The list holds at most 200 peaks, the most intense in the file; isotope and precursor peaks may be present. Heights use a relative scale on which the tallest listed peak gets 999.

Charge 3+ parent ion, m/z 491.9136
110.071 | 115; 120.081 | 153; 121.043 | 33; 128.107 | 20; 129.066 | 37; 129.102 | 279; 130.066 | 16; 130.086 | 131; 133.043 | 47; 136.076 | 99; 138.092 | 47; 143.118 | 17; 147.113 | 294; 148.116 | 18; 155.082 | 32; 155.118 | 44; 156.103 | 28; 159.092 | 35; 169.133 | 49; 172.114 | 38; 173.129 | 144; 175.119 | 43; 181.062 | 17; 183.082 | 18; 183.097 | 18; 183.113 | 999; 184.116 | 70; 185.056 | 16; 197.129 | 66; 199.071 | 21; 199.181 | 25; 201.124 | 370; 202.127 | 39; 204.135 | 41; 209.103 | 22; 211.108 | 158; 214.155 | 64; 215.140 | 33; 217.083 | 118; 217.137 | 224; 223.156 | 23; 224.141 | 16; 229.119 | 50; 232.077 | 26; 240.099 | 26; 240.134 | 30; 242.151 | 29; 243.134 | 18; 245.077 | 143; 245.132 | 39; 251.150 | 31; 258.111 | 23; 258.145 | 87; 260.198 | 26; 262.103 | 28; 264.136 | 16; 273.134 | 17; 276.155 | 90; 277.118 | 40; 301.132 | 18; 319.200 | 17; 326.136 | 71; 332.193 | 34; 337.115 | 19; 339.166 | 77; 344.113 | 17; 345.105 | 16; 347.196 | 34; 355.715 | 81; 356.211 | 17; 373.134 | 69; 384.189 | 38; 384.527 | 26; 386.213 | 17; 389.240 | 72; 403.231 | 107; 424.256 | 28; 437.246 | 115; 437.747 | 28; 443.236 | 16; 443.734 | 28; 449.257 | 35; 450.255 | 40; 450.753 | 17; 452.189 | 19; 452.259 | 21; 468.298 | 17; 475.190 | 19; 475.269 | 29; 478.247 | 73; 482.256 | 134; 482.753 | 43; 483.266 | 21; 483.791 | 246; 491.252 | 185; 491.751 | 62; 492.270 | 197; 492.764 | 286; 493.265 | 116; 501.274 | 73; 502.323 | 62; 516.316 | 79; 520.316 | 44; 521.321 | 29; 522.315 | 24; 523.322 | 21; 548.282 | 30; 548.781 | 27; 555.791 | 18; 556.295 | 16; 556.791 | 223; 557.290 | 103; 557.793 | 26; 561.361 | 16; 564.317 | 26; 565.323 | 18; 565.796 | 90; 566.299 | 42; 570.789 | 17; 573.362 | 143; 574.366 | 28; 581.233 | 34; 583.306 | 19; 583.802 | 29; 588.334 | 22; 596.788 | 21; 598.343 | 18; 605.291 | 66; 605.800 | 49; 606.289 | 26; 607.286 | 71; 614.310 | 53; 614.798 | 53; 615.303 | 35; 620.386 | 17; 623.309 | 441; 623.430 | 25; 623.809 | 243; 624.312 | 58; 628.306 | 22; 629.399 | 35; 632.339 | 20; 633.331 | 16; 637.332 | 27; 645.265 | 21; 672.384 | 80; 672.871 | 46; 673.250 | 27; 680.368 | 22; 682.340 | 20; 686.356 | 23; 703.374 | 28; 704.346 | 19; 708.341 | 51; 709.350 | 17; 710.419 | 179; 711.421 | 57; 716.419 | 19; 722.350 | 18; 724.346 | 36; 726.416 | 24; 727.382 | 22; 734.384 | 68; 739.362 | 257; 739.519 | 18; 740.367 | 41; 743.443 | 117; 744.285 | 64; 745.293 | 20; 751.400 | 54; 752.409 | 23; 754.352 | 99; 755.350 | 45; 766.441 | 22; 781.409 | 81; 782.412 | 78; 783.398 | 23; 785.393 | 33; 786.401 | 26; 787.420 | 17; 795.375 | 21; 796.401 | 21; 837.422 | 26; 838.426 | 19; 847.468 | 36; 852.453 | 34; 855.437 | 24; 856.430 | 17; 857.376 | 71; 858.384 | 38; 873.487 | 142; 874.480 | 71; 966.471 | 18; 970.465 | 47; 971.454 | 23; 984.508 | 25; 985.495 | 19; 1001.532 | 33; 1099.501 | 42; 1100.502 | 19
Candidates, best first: {"EVDEQYHALLEK": "99%"}
PTMs: none
Calculated mass: 1472.7147 Da
Precursor mass error: +2.9 ppm
Share of listed intensity explained: 34%
Bonds covered: 10 of 11
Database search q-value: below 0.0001
Protein: Cerebellar degeneration-related protein 2-like (Cdr2l, A2A6T1)
Precursor neutral mass: 1472.719 Da
Fragment annotation:
imm H 110.071
y1-H2O 129.102
y2-NH3²⁺ 130.066
y1-NH3 130.086
imm Y 136.076
y1 147.113
y1 13C 148.116
a2 201.124
a2 13C 202.127
b2-H2O 211.108
b2 229.119
y2-H2O 258.145
y2 276.155
b3-H2O 326.136
y6²⁺ 355.715
int(DEQ) 373.134
y3 389.240
y7²⁺ 437.246
y7²⁺ 13C 437.747
y8²⁺ 501.274
y4 502.323
y9-H2O²⁺ 556.791
y9-H2O²⁺ 13C 557.290
y9-H2O²⁺ 13C2 557.793
y9²⁺ 565.796
y9²⁺ 13C 566.299
y5 573.362
y5 13C 574.366
y10-H2O²⁺ 614.310
y10-NH3²⁺ 614.798
y10-NH3²⁺ 13C 615.303
y10²⁺ 623.309
y10²⁺ 13C 623.809
y10²⁺ 13C2 624.312
y6 710.419
y6 13C 711.421
y7 873.487
y8-NH3 984.508
Likely co-fragmented peptide: QLNLIAQGK [z=2] - y2 204.135, b2 242.151, y3 332.193, y4 403.231, y5 516.316, y6 629.399, y7 743.443

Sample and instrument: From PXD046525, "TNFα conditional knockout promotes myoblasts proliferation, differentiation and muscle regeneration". Source species: Mus musculus. Experimental condition: material: primary myoblasts; genotype: floxed control (Tnf flox); time: 2 days differentiation; extract: nuclear protein fraction. Digestion: trypsin. For these measurements the instrument was Orbitrap Exploris 480 and fragmentation was done by HCD.